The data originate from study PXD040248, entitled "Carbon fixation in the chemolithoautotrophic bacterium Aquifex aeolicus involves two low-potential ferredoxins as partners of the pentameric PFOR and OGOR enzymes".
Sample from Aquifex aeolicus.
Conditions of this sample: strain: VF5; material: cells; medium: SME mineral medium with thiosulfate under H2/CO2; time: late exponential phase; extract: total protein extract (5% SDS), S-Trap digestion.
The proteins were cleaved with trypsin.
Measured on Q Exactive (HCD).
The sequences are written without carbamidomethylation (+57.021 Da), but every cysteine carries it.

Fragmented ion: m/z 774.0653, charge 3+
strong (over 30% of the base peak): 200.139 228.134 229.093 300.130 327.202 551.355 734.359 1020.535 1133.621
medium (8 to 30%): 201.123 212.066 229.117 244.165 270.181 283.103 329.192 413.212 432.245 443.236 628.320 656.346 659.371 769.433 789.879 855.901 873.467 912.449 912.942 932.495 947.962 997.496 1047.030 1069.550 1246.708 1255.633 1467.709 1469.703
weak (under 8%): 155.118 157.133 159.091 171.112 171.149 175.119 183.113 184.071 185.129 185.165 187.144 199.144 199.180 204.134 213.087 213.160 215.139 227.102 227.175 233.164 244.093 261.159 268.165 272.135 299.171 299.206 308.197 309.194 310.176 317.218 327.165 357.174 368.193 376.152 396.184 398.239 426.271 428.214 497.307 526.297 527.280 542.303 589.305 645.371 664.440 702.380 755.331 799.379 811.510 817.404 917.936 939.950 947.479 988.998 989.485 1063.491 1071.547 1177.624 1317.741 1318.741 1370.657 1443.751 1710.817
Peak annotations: int. AL-CO (157.133), W immonium (159.091), int. VA (171.112), int. VV-CO (171.149), y1 (175.119), int. AL (185.129), int. LV-CO (185.165), int. VV (199.144), a2 (200.139), int. PD (213.087), int. LV (213.160), int. EP (227.102), b2 (228.134), int. NE (244.093), int. VVA (270.181), int. ALN (299.171), a3 (299.206), b3-H2O (309.194), b3-NH3 (310.176), b3 (327.202), y3 (329.192), int. LNE (357.174), int. VNPG (368.193), int. VALN (398.239), b4 (426.271), int. ALNE (428.214), y4 (443.236), b5 (497.307), y5 (542.303), y10^2+ (628.320), y6 (656.346), y12^2+ (734.359), y7 (769.433), y13-H2O^2+ (789.879), y14^2+ (855.901), y15^2+ (912.449), y8 (932.495), y16^2+ (947.962), y17^2+ (997.496), y18^2+ (1047.030), y9 (1069.550), y10 (1255.633), y11 (1370.657), y12 (1467.709)
Best match: NLVVALNEPDWHYINVNPGR
Chance of being right: 99%
Lower-ranked matches: none close
Modifications: none | Monoisotopic mass: 2319.1760 Da | Mass error: -0.8 ppm | Cleavages seen: 16 of 19 | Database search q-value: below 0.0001 | From protein: Proline--tRNA ligase (proS, O66690) | Protein positions: 355-374 | Taxon: Aquifex aeolicus | Neutral mass: 2319.174 Da | Residues whose order the peaks leave open: N1-L2, N7-E8, P18-G19
Probably mixed in: NNAIIFVDNIDLGK, 2+, precursor 773.42. Ions: y2 (204.134), b2 (229.093), b3 (300.130), y3 (317.218), b4 (413.212), y4 (432.245), b5 (526.297), y6 (659.371), y8 (873.467), y9 (1020.535), y10 (1133.621), y11 (1246.708), y12 (1317.741)